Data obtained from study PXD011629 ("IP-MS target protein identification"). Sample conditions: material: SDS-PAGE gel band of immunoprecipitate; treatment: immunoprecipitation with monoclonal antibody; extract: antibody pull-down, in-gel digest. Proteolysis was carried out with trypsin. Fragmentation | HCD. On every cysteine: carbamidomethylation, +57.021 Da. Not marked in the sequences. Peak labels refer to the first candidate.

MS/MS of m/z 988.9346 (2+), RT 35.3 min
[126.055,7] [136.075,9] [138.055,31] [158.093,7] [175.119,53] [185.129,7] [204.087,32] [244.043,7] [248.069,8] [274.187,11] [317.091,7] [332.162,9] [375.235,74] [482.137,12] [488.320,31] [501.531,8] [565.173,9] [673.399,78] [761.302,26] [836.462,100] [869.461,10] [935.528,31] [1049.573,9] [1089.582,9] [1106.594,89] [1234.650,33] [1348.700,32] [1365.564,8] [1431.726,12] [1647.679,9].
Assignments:
175.119  y1
274.187  y2
375.235  y3
488.320  y4
673.399  y6
836.462  y7
935.528  y8
1049.573  y9
1106.594  y10
1234.650  y11
1348.700  y12
248.069  b2
482.137  b4
158.093  y1-NH3
1431.726  y13-CH4SO
317.091  b3-H2O
565.173  b5-CH4SO
136.075  Imm-Y
Putative IDs:
1. CSSM[Oxidation]M[Oxidation]NQGNVYGQITVR	high, 99%
Mass error: -0.2 ppm
Matched intensity: 79%
Cleavages seen: 13 of 16
From protein: Large ribosomal subunit protein mL45 (MRPL45, Q9BRJ2)
Position in protein: 199-215
Taxon: Homo sapiens